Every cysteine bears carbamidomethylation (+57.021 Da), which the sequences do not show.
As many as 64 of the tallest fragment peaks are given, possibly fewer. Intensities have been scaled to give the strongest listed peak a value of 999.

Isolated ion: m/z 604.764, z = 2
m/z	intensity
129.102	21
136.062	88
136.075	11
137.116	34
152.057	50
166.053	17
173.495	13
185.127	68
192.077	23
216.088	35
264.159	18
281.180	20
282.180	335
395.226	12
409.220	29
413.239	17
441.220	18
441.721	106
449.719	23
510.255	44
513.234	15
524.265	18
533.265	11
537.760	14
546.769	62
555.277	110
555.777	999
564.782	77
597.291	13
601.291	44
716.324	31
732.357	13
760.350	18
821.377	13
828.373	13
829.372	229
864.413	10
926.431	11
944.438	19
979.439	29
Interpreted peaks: 136.08: imm(Y); 185.13: y1+; 282.18: y2+; 395.23: b3+; 441.72: y7-H3PO4++; 510.26: b4+; 555.78: parent-H3PO4++; 597.29: b5+; 601.29: y5-H3PO4+; 716.32: y6-H3PO4+; 732.36: a6+; 760.35: b6+; 829.37: b7-H3PO4+; 926.43: b8-H3PO4+
Putative IDs:
* IDR(+10.01)DSYS(+79.97)PR(+10.01): 99%
Modifications: a heavy SILAC label on R3, phosphorylation on S7 and a heavy SILAC label on R9; Calculated mass: 1207.5138 Da; Explained intensity: 71%; Bonds covered: 6 of 8; From protein: Protein SCAF11 (SCAF11, Q99590); Position in protein: 957-965; Organism: Homo sapiens; Measured neutral mass: 1207.513 Da; Residues the ladder does not order: I1-R3

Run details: The sample under study is from Homo sapiens. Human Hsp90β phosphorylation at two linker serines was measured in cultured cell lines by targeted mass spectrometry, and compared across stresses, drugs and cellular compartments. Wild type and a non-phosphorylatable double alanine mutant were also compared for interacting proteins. Spectra from Orbitrap Fusion.